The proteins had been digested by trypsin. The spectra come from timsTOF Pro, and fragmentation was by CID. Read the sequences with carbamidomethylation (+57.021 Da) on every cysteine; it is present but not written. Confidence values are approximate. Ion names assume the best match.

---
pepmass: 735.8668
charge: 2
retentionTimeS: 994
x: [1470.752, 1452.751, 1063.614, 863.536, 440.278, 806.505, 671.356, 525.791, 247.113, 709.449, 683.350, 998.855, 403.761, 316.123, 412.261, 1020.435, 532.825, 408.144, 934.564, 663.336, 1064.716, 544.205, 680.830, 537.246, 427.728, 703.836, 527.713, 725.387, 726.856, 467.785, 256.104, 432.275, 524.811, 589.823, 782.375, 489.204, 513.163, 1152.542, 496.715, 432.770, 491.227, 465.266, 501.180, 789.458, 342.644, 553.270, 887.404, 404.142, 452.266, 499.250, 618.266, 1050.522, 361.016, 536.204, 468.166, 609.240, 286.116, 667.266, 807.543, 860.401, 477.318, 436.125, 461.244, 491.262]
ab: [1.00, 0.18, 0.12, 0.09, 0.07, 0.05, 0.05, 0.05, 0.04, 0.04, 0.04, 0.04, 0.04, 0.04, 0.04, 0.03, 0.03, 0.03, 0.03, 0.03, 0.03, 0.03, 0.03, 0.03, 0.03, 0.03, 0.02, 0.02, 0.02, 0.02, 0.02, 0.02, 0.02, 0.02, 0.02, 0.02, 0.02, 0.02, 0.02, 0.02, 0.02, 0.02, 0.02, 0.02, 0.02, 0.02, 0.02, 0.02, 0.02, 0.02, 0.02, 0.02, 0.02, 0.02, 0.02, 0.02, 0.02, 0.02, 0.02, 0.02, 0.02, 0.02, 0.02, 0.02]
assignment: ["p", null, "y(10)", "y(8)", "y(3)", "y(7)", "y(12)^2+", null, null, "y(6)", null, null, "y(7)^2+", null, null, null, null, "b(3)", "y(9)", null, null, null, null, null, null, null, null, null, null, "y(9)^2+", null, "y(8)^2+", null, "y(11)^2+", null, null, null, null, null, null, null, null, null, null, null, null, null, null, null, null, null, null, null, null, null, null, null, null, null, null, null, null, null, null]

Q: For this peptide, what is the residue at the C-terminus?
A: K = lysine.

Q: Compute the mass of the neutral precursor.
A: It is 1469.719 Da, since (m/z − 1.00728) × 2 gives that value.

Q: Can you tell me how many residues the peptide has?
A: Number of residues: 13.

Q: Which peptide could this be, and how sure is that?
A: {"EYDEAGPGIVHRK": "near certain, 99%"}

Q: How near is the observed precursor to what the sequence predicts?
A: From the calculated m/z, 735.8704, an error of -4.9 ppm follows.

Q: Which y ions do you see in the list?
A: y3, y6, y7, y8, y9, y10, y11 and y12.